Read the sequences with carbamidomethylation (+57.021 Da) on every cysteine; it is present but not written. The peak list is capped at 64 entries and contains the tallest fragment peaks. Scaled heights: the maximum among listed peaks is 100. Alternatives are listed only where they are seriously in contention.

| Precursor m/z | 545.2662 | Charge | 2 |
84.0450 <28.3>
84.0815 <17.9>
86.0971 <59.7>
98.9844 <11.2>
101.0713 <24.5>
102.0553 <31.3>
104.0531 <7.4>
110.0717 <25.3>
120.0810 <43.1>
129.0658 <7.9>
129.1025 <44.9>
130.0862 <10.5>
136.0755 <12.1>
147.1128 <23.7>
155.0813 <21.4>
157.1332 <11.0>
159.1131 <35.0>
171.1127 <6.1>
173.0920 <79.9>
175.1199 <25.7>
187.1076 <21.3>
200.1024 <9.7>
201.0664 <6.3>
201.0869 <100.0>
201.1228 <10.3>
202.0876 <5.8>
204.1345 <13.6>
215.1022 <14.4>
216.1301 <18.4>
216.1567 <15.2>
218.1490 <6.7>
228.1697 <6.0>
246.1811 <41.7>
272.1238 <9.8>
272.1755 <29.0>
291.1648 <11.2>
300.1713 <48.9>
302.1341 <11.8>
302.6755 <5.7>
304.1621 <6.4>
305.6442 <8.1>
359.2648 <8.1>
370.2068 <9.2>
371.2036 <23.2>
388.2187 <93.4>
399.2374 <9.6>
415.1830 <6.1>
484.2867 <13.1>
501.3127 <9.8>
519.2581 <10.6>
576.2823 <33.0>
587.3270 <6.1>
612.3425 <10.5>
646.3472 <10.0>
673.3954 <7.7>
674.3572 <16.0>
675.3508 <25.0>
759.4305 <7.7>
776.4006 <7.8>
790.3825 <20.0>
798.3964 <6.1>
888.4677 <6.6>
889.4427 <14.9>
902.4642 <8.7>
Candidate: AEVDVGMPSGK [99%]
Molecular formula: C45H76N12O17S
Monoisotopic mass: 1088.5172 Da
Bonds covered: 9 of 10
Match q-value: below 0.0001
Species: Echinococcus multilocularis
Observed mass: 1088.518 Da
What each peak is:
84.0450: immonium E-H2O
84.0815: immonium K-NH3
102.0553: immonium E
104.0531: immonium M
129.1025: y1-H2O
130.0862: y1-NH3
147.1128: y1
173.0920: a2
187.1076: y2-NH3
201.0869: b2
204.1345: y2
272.1238: int(DVG)
291.1648: y3
370.2068: y4-H2O
388.2187: y4
415.1830: b4
519.2581: y5
576.2823: y6
675.3508: y7
790.3825: y8
889.4427: y9

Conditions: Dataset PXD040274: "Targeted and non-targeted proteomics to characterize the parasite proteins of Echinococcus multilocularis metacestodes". Source species: Echinococcus multilocularis. Vesicle tissue lysed in 8 M urea, reduced, alkylated, short SDS-PAGE, lane cut into five slices, in-gel trypsin digestion; nanoLC C18 40-min gradient on Q Exactive, data-dependent top-10 label-free acquisition. The sample: material: metacestode vesicle tissue; method: nanoLC C18, Q Exactive, data-dependent label-free. Protease used: trypsin. Spectra were acquired by HCD fragmentation.